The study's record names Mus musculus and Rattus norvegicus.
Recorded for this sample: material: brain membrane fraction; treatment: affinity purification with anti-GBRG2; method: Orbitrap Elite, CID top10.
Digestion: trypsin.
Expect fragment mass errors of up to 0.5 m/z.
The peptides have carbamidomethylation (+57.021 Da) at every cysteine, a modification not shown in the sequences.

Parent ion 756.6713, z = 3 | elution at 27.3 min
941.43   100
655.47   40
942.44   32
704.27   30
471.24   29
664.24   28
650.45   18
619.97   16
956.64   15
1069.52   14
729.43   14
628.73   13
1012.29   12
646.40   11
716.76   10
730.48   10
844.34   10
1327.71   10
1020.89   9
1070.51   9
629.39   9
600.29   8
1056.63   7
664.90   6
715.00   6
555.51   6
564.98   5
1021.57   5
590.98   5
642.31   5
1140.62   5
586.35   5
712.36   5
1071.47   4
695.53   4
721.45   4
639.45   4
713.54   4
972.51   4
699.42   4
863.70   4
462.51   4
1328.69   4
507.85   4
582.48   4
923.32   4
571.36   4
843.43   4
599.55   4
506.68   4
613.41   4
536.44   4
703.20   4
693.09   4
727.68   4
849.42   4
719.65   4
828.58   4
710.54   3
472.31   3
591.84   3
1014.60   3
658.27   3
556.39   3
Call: (fo)-KAEGEREGEGGAGAPDSSSFSSK [80%] or K(fo)AEGEREGEGGAGAPDSSSFSSK [10%]
The fragments leave the site open.
Protein match: Microtubule-associated protein 1A (Map1a, Q9QYR6)
Position in protein: 1882-1904
Measured neutral mass: 2266.992 Da
Peaks accounted for (first sequence):
471.24  y9(2+)
564.98  b11(2+)
600.29  b12(2+)
619.97  b13-H2O(2+)
628.73  b13(2+)
642.31  y6
655.47  b14-H2O(2+)
664.24  b14(2+)
699.42  b6
729.43  y7
828.58  b7
844.34  y8
863.70  y18(2+)
941.43  y9
942.44  y9 isotope
956.64  y20(2+)
1012.29  y10 or y21-H2O(2+)
1014.60  b9
1020.89  y21(2+)
1056.63  y22(2+)
1069.52  y11
1070.51  y11 isotope
1140.62  y12
1327.71  b14
1328.69  b14 isotope